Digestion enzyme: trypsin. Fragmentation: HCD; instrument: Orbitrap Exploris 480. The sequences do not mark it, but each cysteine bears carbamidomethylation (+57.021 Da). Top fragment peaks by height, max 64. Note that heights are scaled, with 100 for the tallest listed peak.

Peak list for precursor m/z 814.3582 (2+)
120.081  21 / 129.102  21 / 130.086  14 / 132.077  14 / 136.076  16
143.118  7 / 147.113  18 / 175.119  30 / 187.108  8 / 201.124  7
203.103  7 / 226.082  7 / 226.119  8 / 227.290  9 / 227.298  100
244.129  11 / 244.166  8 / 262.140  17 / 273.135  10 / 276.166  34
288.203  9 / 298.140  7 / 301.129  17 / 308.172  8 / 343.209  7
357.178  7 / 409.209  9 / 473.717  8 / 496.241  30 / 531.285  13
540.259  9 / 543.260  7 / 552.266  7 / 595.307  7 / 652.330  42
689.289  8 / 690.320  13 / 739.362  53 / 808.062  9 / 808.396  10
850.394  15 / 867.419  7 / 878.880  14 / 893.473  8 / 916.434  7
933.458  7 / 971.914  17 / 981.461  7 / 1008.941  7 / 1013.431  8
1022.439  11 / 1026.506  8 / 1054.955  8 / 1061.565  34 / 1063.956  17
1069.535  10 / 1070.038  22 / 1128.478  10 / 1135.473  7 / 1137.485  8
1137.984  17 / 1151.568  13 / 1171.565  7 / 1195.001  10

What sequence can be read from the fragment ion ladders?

The uncharged mass of the precursor at m/z 814.3582 (2+) is 1626.702 Da.

Take water plus a proton (19.018) as the start and read the y series from the C-terminus:
y1 147.113: +128.095 = K
y2 262.140: +115.027 = D
y3 409.209: +147.069 = F
y4 496.241: +87.032 = S
y5 595.307: +99.066 = V
y6 652.330: +57.023 = G
y7 739.362: +87.032 = S
y8 867.419: +128.057 = Q
y9 981.461: +114.042 = N
Whole peptide (MH+) minus the last y ion: 646.25 = a gap of unknown composition

Combined: [646.25 Da]NQSGVSFDK. These steps give only the mass of each gap.

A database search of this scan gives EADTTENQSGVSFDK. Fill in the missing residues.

The gap of 646.25 is EADTTE, calculated 646.245.
Whole peptide: calculated 1626.701 Da, measured 1626.702.

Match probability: 99%
Assignments:
* 120.08 = imm F
* 129.10 = y1-18
* 130.09 = y1-17
* 147.11 = y1
* 244.13 = y2-18
* 262.14 = y2
* 409.21 = y3
* 496.24 = y4
* 595.31 = y5
* 652.33 = y6
* 739.36 = y7
* 850.39 = y8-17
* 867.42 = y8
* 981.46 = y9